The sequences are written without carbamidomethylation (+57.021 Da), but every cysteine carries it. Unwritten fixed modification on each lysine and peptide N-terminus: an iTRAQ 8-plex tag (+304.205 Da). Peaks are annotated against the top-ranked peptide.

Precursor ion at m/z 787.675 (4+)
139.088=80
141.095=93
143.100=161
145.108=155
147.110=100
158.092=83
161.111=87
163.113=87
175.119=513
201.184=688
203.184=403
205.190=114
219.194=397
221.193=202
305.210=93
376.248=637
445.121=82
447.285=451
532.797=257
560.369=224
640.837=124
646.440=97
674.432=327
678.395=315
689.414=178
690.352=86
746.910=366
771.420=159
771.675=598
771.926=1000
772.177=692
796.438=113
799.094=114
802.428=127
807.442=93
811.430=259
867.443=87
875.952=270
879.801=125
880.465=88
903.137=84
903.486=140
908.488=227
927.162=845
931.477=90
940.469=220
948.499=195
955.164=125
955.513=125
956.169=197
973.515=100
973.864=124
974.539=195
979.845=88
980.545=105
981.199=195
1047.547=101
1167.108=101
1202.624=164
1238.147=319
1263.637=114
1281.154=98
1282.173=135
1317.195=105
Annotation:
mz,ion
175.119,y1
678.395,y6
807.442,y7
908.488,y8
532.797,y9(2+)
640.837,y11(2+)
746.910,y13(2+)
811.430,y14(2+)
875.952,y15(2+)
940.469,y16(2+)
771.420,y17(3+)
376.248,b1
447.285,b2
560.369,b3
689.414,b4
158.092,y1-17
1047.547,y9-17
1263.637,y11-17
802.428,y14-18(2+)
867.443,y15-17(2+)
931.477,y16-18(2+)
771.675,p-64(4+)
305.210,intact tag
771.926,p-64(4+)+i
772.177,p-64(4+)+2i
Assignment: AALEM[+15.9949]KEEELVSERTEAFTIAR
Match probability: 0.99
Intensity explained: 51% | From protein: ATP-binding cassette sub-family D member 1 (Abcd1, D3ZHR2) | Observed mass: 3146.671 Da | Residues whose order the peaks leave open: L10-V11, S12-E13, A17-A21

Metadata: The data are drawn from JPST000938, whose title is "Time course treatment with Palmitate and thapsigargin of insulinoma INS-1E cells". Species of origin: Rattus rattus. Experimental condition: material: INS-1E insulinoma cells; strain: INS-1E. Digestion: trypsin. The mass spectrometer used was LTQ Orbitrap Velos, with HCD as the fragmentation method.